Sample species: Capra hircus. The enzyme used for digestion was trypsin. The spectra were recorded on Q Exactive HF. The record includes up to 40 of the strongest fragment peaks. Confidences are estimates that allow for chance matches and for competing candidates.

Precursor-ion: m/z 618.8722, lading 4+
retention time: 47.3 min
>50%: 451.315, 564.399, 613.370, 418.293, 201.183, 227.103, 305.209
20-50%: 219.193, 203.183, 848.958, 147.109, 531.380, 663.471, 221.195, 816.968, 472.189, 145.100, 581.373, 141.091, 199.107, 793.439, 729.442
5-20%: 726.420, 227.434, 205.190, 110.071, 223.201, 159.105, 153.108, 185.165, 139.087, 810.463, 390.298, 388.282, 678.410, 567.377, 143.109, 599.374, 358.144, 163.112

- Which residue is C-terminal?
  Lysine, K.

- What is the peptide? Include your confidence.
  (itraq8)-ILM(ox)DK(itraq8)PEMNIVLK(itraq8)
Confidence: 0.99

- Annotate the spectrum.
  int(PE-CO) at 199.107, int(PE) at 227.103, whole tag at 305.209, a1 at 390.298, b1 at 418.293, y1 at 451.315, b2 at 531.380, y2 at 564.399, b5^2 at 613.370, y3 at 663.471, b3 at 678.410, b7^2 at 726.420, b4-CH4SO at 729.442, b4 at 793.439, b9^2 at 848.958

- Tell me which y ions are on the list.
  y1, y2 and y3.

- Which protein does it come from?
  Aminopeptidase (NPEPPS, A0A452FQK2), residues 561 to 573; the same sequence is also encoded elsewhere (other genes: 2).

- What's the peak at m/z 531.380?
  m/z 531.380 is b2: the first 2 residues (IL), charge 1+.

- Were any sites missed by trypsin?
  Count: 0.